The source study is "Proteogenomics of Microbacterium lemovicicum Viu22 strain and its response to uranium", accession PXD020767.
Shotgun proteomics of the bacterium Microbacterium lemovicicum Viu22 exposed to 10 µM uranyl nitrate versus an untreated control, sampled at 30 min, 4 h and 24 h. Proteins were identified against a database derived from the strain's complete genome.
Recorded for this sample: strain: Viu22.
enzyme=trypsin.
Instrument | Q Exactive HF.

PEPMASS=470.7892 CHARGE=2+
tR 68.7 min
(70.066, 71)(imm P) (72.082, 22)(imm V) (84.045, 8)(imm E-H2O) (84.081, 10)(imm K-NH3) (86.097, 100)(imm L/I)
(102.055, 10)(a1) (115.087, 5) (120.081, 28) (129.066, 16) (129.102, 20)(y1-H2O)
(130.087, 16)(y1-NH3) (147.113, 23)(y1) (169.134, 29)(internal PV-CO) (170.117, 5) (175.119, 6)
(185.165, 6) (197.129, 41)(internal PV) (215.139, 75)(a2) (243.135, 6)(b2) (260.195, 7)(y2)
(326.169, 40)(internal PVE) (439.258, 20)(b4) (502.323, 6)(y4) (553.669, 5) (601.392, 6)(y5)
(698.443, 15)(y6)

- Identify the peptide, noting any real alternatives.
  EIPVEILK (prob. 99%)